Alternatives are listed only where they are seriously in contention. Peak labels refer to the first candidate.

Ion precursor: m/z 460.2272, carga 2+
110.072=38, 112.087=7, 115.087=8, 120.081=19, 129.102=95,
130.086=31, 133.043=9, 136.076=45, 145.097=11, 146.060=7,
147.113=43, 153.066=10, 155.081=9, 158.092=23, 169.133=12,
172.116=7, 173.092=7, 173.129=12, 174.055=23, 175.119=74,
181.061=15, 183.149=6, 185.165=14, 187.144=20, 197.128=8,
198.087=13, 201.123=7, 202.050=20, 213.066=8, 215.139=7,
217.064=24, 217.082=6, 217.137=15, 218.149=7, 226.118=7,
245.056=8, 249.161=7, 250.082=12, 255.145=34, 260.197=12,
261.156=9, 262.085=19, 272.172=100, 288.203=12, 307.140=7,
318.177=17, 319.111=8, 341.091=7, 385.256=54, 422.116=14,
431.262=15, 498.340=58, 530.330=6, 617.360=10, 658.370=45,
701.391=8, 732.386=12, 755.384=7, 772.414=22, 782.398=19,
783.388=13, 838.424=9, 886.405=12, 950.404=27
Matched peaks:
ion	m/z
y1 +R	175.119
y2 +P	272.172
y3 +L	385.256
y4 +L	498.340
y5 +C(+57.02)	658.370
y6 +N	772.414
b2 +M(+15.99)N	262.085
b3 +C(+57.02)	422.116
y1-NH3	158.092
y2-NH3	255.145
y6-NH3	755.384
b2-CH4SO	198.087
b2-NH3	245.056
imm. R-NH3	112.087
imm. C(cam)	133.043
Peptide: M(+15.99)NC(+57.02)LLPR
ID confidence: 99%
Molecular formula: C37H66N12O11S2
Calculated monoisotopic mass: 918.4415 Da
Explained intensity: 39%
Cleavages seen: 6 of 6
Observed mass: 918.440 Da
Residues whose order the peaks leave open: none

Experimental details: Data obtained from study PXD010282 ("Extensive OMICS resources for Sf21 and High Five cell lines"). The study's record names Spodoptera frugiperda and Trichoplusia ni. Recorded for this sample: strain: Sf21; material: cells; extract: tryptic peptides, high pH reversed-phase prefractionated; method: MaxQuant Andromeda peak list, HCD FTMS. The proteins underwent trypsin digestion. Where isotope peaks gave a fragment's charge, it was converted to its singly charged m/z.